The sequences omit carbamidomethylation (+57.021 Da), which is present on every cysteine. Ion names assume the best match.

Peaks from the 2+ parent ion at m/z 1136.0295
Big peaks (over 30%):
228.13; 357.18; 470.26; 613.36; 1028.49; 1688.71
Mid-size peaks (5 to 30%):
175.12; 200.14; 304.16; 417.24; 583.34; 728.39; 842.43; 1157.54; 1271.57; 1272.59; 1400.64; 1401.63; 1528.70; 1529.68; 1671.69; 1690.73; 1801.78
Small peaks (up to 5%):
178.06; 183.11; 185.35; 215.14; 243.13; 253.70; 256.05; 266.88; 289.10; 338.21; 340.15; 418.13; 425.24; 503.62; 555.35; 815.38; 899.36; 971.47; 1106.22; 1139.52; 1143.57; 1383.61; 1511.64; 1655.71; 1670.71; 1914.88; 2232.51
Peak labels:
175.12,y1 +R
304.16,y2 +Q(+0.98)
417.24,y3 +L
613.36,y5 +PV
728.39,y6 +D
842.43,y7 +N
971.47,y8 +E
1028.49,y9 +G
1157.54,y10 +E
1271.57,y11 +N
1688.71,y14 +CQE
1801.78,y15 +I
1914.88,y16 +L
228.13,b2 +NI
357.18,b3 +E
470.26,b4 +L
583.34,b5 +I
1139.52,y10-18
1383.61,y12-17
1511.64,y13-17
1670.71,y14-18
1671.69,y14-17
340.15,b3-17
200.14,a2
555.35,a5
215.14,internal-IE-28
243.13,internal-IE
289.10,internal-CQ
418.13,internal-CQE
425.24,internal-DPVL
Call: NIELICQENEGENDPVLQ(+0.98)R
How sure: 99%
Chemical formula: C93H151N27O37S
Calculated mass: 2270.0485 Da
Precursor mass error: -1.8 ppm
Explained intensity: 83%
Backbone bonds with an ion: 14 of 18
Species: Homo sapiens
Precursor neutral mass: 2270.044 Da

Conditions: The specimen is from Homo sapiens. Sample details: strain: U2OS; material: whole cell lysate; method: SILAC (light vs heavy arginine), Q Exactive Top10 DDA. The enzyme used for digestion was trypsin. The experiment used HCD for fragmentation.